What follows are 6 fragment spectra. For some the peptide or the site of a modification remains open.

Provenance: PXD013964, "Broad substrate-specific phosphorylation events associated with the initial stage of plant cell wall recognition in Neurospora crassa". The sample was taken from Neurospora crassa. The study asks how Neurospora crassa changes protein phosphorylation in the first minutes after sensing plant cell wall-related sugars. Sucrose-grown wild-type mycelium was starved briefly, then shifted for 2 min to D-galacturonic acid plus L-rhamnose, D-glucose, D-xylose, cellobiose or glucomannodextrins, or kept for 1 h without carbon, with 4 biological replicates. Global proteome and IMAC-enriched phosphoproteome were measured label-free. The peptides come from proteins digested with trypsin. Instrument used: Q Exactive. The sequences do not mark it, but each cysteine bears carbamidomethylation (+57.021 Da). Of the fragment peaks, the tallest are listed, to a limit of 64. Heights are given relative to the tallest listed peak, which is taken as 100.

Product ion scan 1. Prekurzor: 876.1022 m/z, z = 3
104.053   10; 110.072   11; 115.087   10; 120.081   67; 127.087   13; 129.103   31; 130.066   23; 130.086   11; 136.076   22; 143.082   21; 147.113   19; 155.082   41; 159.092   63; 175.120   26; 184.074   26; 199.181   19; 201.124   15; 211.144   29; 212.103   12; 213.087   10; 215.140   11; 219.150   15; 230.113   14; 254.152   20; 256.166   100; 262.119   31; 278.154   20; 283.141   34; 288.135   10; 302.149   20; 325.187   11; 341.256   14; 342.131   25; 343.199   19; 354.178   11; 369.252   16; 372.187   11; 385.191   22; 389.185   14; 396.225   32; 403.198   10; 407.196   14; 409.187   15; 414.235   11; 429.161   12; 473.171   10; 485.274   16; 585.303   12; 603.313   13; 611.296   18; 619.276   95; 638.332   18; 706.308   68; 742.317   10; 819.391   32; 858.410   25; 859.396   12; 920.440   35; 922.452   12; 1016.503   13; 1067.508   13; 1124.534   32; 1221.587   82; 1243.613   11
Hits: no reliable match

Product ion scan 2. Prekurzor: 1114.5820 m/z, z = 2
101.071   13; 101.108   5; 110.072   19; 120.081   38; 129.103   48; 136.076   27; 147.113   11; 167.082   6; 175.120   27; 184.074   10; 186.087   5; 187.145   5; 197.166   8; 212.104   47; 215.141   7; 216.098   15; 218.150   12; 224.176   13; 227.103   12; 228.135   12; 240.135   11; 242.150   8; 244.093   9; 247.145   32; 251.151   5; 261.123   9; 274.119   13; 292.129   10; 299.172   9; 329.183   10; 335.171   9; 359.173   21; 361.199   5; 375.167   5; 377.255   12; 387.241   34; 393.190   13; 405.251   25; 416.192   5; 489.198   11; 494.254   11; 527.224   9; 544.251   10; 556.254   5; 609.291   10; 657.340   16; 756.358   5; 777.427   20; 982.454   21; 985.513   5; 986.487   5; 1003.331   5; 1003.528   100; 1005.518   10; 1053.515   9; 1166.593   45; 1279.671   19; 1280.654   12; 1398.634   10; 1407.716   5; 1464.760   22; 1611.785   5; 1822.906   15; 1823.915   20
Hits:
1) KLYPNFGQLYPEGTLMLSR selected as M+1 (more likely than not)
2) KLYPN[Deamidated]FGQLYPEGTLMLSR (less likely)
A deamidated peptide is hard to tell from a heavier isotope of the unmodified one.
From protein: V-type proton ATPase subunit d (vma-6, P53659)
Fragment assignments for the leading candidate:
101.071   13 imm Q; 101.108   5 a(1); 110.072   19 none; 120.081   38 imm F; 129.103   48 none; 136.076   27 imm Y; 147.113   11 none; 167.082   6 none; 175.120   27 y(1); 184.074   10 none; 186.087   5 int(GQ); 187.145   5 int(TL-CO); 197.166   8 none; 212.104   47 int(PN); 215.141   7 int(TL); 216.098   15 none; 218.150   12 none; 224.176   13 b(2)-H2O; 227.103   12 int(PE); 228.135   12 none; 240.135   11 none; 242.150   8 int(QL); 244.093   9 none; 247.145   32 none; 251.151   5 none; 261.123   9 int(YP); 274.119   13 none; 292.129   10 none; 299.172   9 int(GQL); 329.183   10 none; 335.171   9 none; 359.173   21 int(PNF); 361.199   5 none; 375.167   5 int(YPN); 377.255   12 a(3); 387.241   34 b(3)-H2O; 393.190   13 none; 405.251   25 b(3); 416.192   5 int(PNFG); 489.198   11 none; 494.254   11 none; 527.224   9 none; 544.251   10 int(PNFGQ); 556.254   5 none; 609.291   10 none; 657.340   16 int(PNFGQL); 756.358   5 none; 777.427   20 y(7); 982.454   21 none; 985.513   5 y(9)-H2O; 986.487   5 y(9)-NH3; 1003.331   5 none; 1003.528   100 y(9); 1005.518   10 none; 1053.515   9 none; 1166.593   45 y(10); 1279.671   19 y(11); 1280.654   12 none; 1398.634   10 none; 1407.716   5 y(12); 1464.760   22 y(13); 1611.785   5 none; 1822.906   15 y(16); 1823.915   20 y(16) isotope

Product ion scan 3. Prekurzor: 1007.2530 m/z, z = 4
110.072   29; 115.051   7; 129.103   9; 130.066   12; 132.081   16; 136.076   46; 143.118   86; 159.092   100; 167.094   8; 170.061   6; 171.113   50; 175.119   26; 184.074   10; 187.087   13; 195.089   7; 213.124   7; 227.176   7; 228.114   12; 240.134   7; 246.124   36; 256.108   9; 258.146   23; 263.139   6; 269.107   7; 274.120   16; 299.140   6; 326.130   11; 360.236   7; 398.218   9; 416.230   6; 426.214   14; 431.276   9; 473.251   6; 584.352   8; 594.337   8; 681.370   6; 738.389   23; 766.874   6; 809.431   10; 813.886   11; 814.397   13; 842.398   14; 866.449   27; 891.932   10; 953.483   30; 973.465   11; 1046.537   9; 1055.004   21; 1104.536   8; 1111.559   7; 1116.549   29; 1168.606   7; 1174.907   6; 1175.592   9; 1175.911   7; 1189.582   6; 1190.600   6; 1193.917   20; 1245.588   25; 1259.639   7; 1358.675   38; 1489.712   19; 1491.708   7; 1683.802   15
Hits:
1) GLSWGGSLIRPEATGYGLVYYVGHMLEYSGAGSYAGKR selected as M+3 (almost certain)
Mods: none
Calculated mass: 4021.9785 Da
Intensity explained: 82%
From protein: NADP-specific glutamate dehydrogenase (gdh, P00369)
Fragment assignments:
110.072   29 imm H; 115.051   7 int(GG); 129.103   9 none; 130.066   12 none; 132.081   16 none; 136.076   46 imm Y; 143.118   86 a(2); 159.092   100 imm W; 167.094   8 int(GH-CO); 170.061   6 none; 171.113   50 b(2); 175.119   26 y(1); 184.074   10 none; 187.087   13 none; 195.089   7 int(GH); 213.124   7 none; 227.176   7 int(LI); 228.114   12 none; 240.134   7 b(3)-H2O; 246.124   36 int(SW-CO); 256.108   9 int(SW-H2O); 258.146   23 b(3); 263.139   6 int(VY); 269.107   7 int(HM); 274.120   16 int(SW); 299.140   6 none; 326.130   11 int(GHM); 360.236   7 y(3); 398.218   9 none; 416.230   6 none; 426.214   14 b(4)-H2O; 431.276   9 y(4); 473.251   6 none; 584.352   8 none; 594.337   8 y(5); 681.370   6 y(6); 738.389   23 y(7); 766.874   6 none; 809.431   10 y(8); 813.886   11 y(15)++; 814.397   13 none; 842.398   14 y(16)++; 866.449   27 y(9); 891.932   10 y(17)++; 953.483   30 y(10); 973.465   11 y(18)++; 1046.537   9 none; 1055.004   21 y(19)++; 1104.536   8 y(20)++; 1111.559   7 none; 1116.549   29 y(11); 1168.606   7 none; 1174.907   6 y(33)+++; 1175.592   9 none; 1175.911   7 none; 1189.582   6 y(22)++; 1190.600   6 b(23)-NH3++; 1193.917   20 y(34)+++; 1245.588   25 y(12); 1259.639   7 none; 1358.675   38 y(13); 1489.712   19 y(14); 1491.708   7 none; 1683.802   15 y(16)

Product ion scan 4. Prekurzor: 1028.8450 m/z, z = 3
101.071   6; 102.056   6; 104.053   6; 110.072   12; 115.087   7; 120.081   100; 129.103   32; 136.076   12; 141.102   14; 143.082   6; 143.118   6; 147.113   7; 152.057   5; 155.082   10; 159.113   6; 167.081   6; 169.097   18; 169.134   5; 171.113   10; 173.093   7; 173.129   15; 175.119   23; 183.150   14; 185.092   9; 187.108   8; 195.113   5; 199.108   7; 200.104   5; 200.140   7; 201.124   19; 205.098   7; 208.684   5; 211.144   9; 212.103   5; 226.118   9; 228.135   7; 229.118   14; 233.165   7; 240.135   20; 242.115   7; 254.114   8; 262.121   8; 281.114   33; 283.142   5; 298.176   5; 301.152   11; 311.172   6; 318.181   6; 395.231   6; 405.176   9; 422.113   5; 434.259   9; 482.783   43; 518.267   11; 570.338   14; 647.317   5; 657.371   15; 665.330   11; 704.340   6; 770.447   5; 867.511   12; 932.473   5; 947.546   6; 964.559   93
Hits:
1) TAS[Phospho]YLFGPLMGTLDPSSTSIPPLSPGLQR selected as M+1 (less likely)
2) TASYLFGPLMGTLDPSS[Phospho]TSIPPLSPGLQR selected as M+1 (less likely)
3) TASYLFGPLMGTLDPSST[Phospho]SIPPLSPGLQR selected as M+1 (less likely)
4) TASYLFGPLMGTLDPSSTS[Phospho]IPPLSPGLQR selected as M+1 (less likely)
Too few site-determining ions to place the modification firmly.
Fragment assignments for the leading candidate:
101.071   6 imm Q; 102.056   6 none; 104.053   6 imm M; 110.072   12 none; 115.087   7 none; 120.081   100 imm F; 129.103   32 none; 136.076   12 imm Y; 141.102   14 none; 143.082   6 none; 143.118   6 int(GL-CO); 147.113   7 none; 152.057   5 none; 155.082   10 b(2)-H2O; 159.113   6 none; 167.081   6 int(PS-H2O); 169.097   18 none; 169.134   5 none; 171.113   10 int(GL); 173.093   7 b(2); 173.129   15 int(SI-CO); 175.119   23 y(1); 183.150   14 int(PL-CO); 185.092   9 int(PS); 187.108   8 none; 195.113   5 int(PP); 199.108   7 none; 200.104   5 none; 200.140   7 none; 201.124   19 int(SI); 205.098   7 int(FG); 208.684   5 none; 211.144   9 int(PL); 212.103   5 none; 226.118   9 none; 228.135   7 none; 229.118   14 int(LD); 233.165   7 none; 240.135   20 none; 242.115   7 b(3)-H3PO4; 254.114   8 none; 262.121   8 none; 281.114   33 none; 283.142   5 none; 298.176   5 int(SIP); 301.152   11 none; 311.172   6 none; 318.181   6 int(LFG); 395.231   6 int(SIPP); 405.176   9 b(4)-H3PO4; 422.113   5 none; 434.259   9 y(8)++; 482.783   43 y(9)++; 518.267   11 b(5)-H3PO4; 570.338   14 y(5); 647.317   5 none; 657.371   15 y(6); 665.330   11 b(6)-H3PO4; 704.340   6 none; 770.447   5 y(7); 867.511   12 y(8); 932.473   5 none; 947.546   6 y(9)-NH3; 964.559   93 y(9)

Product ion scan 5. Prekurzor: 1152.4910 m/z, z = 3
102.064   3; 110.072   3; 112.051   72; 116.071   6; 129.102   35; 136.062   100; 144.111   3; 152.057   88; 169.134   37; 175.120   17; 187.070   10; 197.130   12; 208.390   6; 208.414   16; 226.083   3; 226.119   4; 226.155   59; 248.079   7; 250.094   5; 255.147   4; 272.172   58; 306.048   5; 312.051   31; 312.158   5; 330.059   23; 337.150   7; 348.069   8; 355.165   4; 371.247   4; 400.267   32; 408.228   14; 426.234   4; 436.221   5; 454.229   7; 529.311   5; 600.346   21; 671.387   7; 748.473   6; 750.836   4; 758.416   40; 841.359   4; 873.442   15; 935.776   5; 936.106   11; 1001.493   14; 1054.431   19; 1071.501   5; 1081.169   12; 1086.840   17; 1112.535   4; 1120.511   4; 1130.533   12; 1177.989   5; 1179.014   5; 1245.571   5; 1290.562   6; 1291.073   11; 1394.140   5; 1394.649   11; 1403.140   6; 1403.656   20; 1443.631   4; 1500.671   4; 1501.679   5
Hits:
1) EGAPVPKPKPT[Phospho]VDEDSEGS[Phospho]EDEQDSAAEKPR selected as M+1 (about even)
2) EGAPVPKPKPTVDEDS[Phospho]EGS[Phospho]EDEQDSAAEKPR selected as M+1 (about even)
Too few site-determining ions to place the modification firmly.
From protein: RNA helicase (NCU03808, Q1K7G4)
Fragment assignments for the leading candidate:
102.064   3 none; 110.072   3 none; 112.051   72 none; 116.071   6 none; 129.102   35 none; 136.062   100 none; 144.111   3 none; 152.057   88 none; 169.134   37 none; 175.120   17 y(1); 187.070   10 b(2); 197.130   12 none; 208.390   6 none; 208.414   16 none; 226.083   3 none; 226.119   4 int(GAP); 226.155   59 none; 248.079   7 none; 250.094   5 none; 255.147   4 y(2)-NH3; 272.172   58 y(2); 306.048   5 none; 312.051   31 none; 312.158   5 none; 330.059   23 none; 337.150   7 b(4)-H2O; 348.069   8 none; 355.165   4 b(4); 371.247   4 none; 400.267   32 y(3); 408.228   14 none; 426.234   4 a(5); 436.221   5 b(5)-H2O; 454.229   7 b(5); 529.311   5 y(4); 600.346   21 y(5); 671.387   7 y(6); 748.473   6 none; 750.836   4 y(14)-H3PO4++; 758.416   40 y(7); 841.359   4 none; 873.442   15 y(8); 935.776   5 none; 936.106   11 none; 1001.493   14 y(9); 1054.431   19 none; 1071.501   5 none; 1081.169   12 none; 1086.840   17 none; 1112.535   4 y(10)-H2O; 1120.511   4 none; 1130.533   12 y(10); 1177.989   5 none; 1179.014   5 none; 1245.571   5 y(11); 1290.562   6 none; 1291.073   11 none; 1394.140   5 none; 1394.649   11 none; 1403.140   6 none; 1403.656   20 none; 1443.631   4 y(13)-H3PO4; 1500.671   4 y(14)-H3PO4; 1501.679   5 y(27)-H3PO4++

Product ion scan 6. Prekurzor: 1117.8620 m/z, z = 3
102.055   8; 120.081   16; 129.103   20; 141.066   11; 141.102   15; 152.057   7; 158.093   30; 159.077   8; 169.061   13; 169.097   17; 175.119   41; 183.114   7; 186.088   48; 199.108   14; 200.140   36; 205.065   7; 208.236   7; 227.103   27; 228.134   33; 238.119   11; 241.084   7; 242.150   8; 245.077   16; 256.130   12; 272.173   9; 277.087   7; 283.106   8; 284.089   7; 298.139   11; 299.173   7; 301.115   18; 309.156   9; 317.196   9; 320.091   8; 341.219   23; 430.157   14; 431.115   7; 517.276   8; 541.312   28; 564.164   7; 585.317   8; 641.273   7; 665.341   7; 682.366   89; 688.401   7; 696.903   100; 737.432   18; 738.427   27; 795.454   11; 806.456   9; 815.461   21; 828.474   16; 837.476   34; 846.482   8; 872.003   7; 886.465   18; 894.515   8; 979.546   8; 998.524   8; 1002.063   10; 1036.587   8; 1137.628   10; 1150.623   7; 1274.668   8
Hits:
1) NADEM[Oxidation]GDSVSDLSQLPTT[Phospho]PTISTRPGPTPLR selected as M+2 (more likely than not)
2) NADEM[Oxidation]GDSVSDLSQLPT[Phospho]TPTISTRPGPTPLR selected as M+2 (less likely)
Too few site-determining ions to place the modification firmly.
From protein: Translation initiation factor eIF2B subunit beta (NCU08952, Q1K6L3)
Fragment assignments for the leading candidate:
102.055   8 imm E; 120.081   16 none; 129.103   20 none; 141.066   11 none; 141.102   15 none; 152.057   7 none; 158.093   30 a(2); 159.077   8 none; 169.061   13 b(2)-NH3; 169.097   17 none; 175.119   41 y(1); 183.114   7 none; 186.088   48 b(2); 199.108   14 none; 200.140   36 none; 205.065   7 none; 208.236   7 none; 227.103   27 none; 228.134   33 none; 238.119   11 int(GPT-H2O); 241.084   7 none; 242.150   8 none; 245.077   16 none; 256.130   12 int(GPT); 272.173   9 none; 277.087   7 none; 283.106   8 b(3)-H2O; 284.089   7 b(3)-NH3; 298.139   11 none; 299.173   7 none; 301.115   18 b(3); 309.156   9 none; 317.196   9 none; 320.091   8 int(M[Oxidation]GD); 341.219   23 none; 430.157   14 b(4); 431.115   7 none; 517.276   8 none; 541.312   28 y(10)++; 564.164   7 none; 585.317   8 none; 641.273   7 none; 665.341   7 none; 682.366   89 none; 688.401   7 none; 696.903   100 y(13)++; 737.432   18 y(7); 738.427   27 y(14)-H3PO4++; 795.454   11 none; 806.456   9 none; 815.461   21 none; 828.474   16 none; 837.476   34 y(16)-H3PO4++; 846.482   8 none; 872.003   7 none; 886.465   18 y(16)++; 894.515   8 none; 979.546   8 none; 998.524   8 y(18)-NH3++; 1002.063   10 none; 1036.587   8 none; 1137.628   10 none; 1150.623   7 none; 1274.668   8 none